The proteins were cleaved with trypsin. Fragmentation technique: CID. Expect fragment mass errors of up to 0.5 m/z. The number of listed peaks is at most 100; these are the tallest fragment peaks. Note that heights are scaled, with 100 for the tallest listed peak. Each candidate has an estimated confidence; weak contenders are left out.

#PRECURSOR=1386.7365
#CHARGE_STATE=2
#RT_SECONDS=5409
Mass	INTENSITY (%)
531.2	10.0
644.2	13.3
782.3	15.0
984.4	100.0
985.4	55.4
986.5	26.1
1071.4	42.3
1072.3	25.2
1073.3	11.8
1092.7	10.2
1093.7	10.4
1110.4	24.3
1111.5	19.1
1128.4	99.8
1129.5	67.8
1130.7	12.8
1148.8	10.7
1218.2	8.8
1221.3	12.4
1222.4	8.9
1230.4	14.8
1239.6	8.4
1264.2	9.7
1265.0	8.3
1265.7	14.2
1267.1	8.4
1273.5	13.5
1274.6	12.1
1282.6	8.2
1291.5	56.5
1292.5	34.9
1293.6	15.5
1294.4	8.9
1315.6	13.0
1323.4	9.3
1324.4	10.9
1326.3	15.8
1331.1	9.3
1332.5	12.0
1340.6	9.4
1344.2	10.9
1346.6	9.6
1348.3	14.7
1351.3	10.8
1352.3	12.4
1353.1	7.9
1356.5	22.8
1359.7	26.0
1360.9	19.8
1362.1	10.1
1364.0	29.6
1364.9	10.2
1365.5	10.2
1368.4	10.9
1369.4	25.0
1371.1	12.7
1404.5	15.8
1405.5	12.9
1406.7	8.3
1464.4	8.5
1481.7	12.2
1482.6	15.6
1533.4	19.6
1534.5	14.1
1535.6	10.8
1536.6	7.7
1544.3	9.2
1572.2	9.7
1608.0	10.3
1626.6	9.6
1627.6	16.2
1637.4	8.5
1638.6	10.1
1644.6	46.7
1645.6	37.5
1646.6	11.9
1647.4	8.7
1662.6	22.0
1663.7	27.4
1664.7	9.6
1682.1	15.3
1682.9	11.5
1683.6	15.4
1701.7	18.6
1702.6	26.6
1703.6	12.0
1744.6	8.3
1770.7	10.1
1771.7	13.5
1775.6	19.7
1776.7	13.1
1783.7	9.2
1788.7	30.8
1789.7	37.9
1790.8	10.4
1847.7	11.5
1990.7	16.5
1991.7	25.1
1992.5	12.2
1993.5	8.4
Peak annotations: [(531.2, "y5"), (644.2, "y6 +I"), (984.4, "y9 +PQD"), (1071.4, "y10 +S"), (1128.4, "y11 +G"), (1291.5, "y12 +Y"), (1404.5, "y13 +L"), (1533.4, "y14 +E"), (1662.6, "y15 +E"), (1775.6, "y16 +I"), (1990.7, "y19 +GSA"), (782.3, "b8"), (1110.4, "b12"), (1239.6, "b13 +E"), (1481.7, "b15 +EL"), (1644.6, "b16 +Y"), (1701.7, "b17 +G"), (1788.7, "b18 +S"), (1626.6, "b16-H2O"), (1627.6, "b16-NH3"), (1770.7, "b18-H2O"), (1771.7, "b18-NH3"), (985.4, "y9 isotope"), (1072.3, "y10 isotope"), (1111.5, "b12 isotope"), (1129.5, "y11 isotope"), (1292.5, "y12 isotope"), (1405.5, "y13 isotope"), (1534.5, "y14 isotope"), (1645.6, "b16 isotope"), (1663.7, "y15 isotope"), (1776.7, "y16 isotope"), (1789.7, "b18 isotope"), (1991.7, "y19 isotope")]
Matches: {"ILSGIAQVGSAIEELYGSPQDIEGVVK": "99%"}
Error: -0.3 ppm; Intensity explained: 55%; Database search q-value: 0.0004; Measured neutral mass: 2771.458 Da; Residues whose order the peaks leave open: I1-V8, G9-A11, P19-D21, E23-K27